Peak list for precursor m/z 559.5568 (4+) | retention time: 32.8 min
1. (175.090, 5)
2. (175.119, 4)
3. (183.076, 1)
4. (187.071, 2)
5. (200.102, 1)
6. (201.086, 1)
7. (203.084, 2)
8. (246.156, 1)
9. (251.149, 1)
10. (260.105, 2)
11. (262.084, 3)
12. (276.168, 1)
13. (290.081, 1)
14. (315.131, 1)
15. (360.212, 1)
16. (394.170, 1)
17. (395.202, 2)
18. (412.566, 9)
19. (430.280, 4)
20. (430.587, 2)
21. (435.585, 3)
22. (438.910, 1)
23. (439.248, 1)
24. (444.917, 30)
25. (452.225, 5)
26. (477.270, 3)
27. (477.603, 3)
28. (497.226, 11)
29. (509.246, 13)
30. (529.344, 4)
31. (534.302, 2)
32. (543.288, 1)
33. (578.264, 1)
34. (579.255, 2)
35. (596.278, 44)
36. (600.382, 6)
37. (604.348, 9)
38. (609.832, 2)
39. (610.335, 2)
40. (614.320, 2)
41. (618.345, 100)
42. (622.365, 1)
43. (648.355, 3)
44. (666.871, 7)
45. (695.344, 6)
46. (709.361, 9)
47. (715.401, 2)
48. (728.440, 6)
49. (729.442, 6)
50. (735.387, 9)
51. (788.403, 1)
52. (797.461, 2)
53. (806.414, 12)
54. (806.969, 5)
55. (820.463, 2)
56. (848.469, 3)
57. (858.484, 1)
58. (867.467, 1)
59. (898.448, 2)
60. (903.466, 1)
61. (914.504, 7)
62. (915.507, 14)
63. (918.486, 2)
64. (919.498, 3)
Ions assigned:
175.119 → y1
395.202 → y3
452.225 → y4
509.246 → y5
596.278 → y6
709.361 → y7
806.414 → y8
903.466 → y9
543.288 → b4
614.320 → b5
534.302 → b9 2+
618.345 → b11 2+
412.566 → b11 3+
666.871 → b12 2+
444.917 → b12 3+
715.401 → b13 2+
477.270 → b13 3+
820.463 → b15 2+
578.264 → y6-H2O
579.255 → y6-NH3
788.403 → y8-H2O
609.832 → b11-NH3 2+
183.076 → internal EA-H2O
201.086 → internal EA
622.365 → internal PSLRPA
477.603 → b13 3+ isotope
610.335 → b11-NH3 2+ isotope
Interpretation: KREEAPSLRPAPPPISGGGYR
Confidence in the match: 99%
Lower-ranked matches: none close
Molecular formula: C98H159N31O29; Theoretical neutral mass: 2234.1920 Da; Precursor error: +2.7 ppm; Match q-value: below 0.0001; From protein: Fibrinogen beta chain (FGB, P02675); Precursor neutral mass: 2234.198 Da
Apparently also in the isolation window: AMGEQAVALAR, 2+, precursor 558.80. Ions: b2 203.084, y2 246.156, b3 260.105, y5 529.344, y6 600.382, y7 728.440, y9 914.504

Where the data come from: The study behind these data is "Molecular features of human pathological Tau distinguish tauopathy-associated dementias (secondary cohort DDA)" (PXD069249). This sample is of Homo sapiens origin. Pathological Tau was isolated from post-mortem brain tissue of people with different tauopathies to find disease-specific molecular features. This subset compares progressive supranuclear palsy, corticobasal degeneration and Pick's disease in one brain region (Brodmann area 39). Sample conditions: material: brain tissue, Brodmann area 39; extract: sarkosyl-insoluble fraction; clinical group: Pick's disease. enzyme=trypsin. Instrument used: Q Exactive HF. Fragmentation used: HCD.